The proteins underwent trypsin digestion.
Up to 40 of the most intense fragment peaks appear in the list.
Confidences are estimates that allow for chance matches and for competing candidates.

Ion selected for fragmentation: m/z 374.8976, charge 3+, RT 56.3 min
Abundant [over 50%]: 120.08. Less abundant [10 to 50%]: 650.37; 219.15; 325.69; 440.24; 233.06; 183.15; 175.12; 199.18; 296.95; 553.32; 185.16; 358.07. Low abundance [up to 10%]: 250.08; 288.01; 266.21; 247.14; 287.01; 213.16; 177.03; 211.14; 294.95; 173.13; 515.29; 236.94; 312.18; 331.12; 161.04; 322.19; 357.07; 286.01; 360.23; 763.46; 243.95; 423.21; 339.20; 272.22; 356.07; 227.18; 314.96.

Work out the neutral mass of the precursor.
By the relation M = (m/z − 1.00728) × 3, M is 1121.671 Da.

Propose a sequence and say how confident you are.
1. FVILPIQHR (99%)

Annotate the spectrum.
- immonium F, 120.08
- y5, 650.37
- a2, 219.15
- y5²⁺, 325.69
- y3, 440.24
- int. LP-CO, 183.15
- y1, 175.12
- int. IL-CO, 199.18
- y4, 553.32
- int. VI-CO, 185.16
- b2, 247.14
- int. VI, 213.16
- int. LP, 211.14
- y2, 312.18
- b3, 360.23
- y6, 763.46
- y3-NH3, 423.21
- int. PIQ, 339.20
- int. IL, 227.18

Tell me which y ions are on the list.
y1, y2, y3, y4, y5 and y6.

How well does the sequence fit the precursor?
The calculated m/z equals 374.8976; accordingly, the error equals 0.0 ppm.

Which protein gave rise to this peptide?
Ribonucleotide reductase M2 B (PTSG_03851, F2U5K3, Salpingoeca rosetta), residues 96 to 104.

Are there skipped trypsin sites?
There are none.